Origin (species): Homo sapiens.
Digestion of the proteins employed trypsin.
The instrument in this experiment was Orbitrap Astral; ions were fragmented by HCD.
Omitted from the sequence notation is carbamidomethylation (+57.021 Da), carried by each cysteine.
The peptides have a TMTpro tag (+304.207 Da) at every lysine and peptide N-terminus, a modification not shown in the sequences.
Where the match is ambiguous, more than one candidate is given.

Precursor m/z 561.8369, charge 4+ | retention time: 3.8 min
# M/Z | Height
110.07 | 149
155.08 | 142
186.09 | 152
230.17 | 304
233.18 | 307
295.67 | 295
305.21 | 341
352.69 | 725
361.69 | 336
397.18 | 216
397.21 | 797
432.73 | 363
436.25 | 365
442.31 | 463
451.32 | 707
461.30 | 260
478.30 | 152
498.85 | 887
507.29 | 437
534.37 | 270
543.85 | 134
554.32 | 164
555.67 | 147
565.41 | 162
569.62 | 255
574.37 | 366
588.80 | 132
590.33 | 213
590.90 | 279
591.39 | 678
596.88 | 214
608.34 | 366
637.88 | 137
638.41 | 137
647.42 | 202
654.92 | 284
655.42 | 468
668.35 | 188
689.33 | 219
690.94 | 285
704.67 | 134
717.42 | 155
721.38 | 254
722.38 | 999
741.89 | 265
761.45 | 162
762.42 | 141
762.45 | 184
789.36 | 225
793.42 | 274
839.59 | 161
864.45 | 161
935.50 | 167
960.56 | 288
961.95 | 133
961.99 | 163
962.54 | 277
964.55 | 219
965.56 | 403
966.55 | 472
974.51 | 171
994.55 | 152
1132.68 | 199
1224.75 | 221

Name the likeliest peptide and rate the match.
MATNAAAQNAIKK
ID confidence: 99%
Also possible: none

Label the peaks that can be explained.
[(305.21, "whole tag"), (436.25, "b1"), (442.31, "y2++"), (451.32, "y1"), (498.85, "y3++"), (507.29, "b2"), (534.37, "y4++"), (590.33, "b3-H2O"), (591.39, "y5++"), (608.34, "b3"), (655.42, "y6++"), (690.94, "y7++"), (722.38, "b4"), (793.42, "b5"), (864.45, "b6"), (935.50, "b7")]